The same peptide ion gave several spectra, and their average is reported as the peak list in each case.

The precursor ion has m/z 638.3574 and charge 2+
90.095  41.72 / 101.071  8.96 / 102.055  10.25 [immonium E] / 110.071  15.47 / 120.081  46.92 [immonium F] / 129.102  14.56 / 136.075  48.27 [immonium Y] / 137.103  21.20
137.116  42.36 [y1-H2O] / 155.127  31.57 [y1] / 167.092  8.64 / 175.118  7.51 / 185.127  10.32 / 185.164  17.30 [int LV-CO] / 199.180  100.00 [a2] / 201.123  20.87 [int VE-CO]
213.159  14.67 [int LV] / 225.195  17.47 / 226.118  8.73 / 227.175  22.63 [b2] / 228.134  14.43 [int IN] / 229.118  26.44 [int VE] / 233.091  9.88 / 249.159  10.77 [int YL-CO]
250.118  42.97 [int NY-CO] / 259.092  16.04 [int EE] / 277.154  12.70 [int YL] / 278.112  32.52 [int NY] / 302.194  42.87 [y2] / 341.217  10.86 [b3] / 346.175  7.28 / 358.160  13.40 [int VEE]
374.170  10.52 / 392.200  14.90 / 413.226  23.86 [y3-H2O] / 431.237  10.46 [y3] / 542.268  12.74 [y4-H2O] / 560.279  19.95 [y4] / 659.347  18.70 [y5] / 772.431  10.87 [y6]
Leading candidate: LINYLVEEFK[Label:13C(6)15N(2)] (secure)
Bond coverage: 8 of 9 | Organism: Escherichia coli

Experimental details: Sample origin: Escherichia coli. Precursor fragmentation: HCD.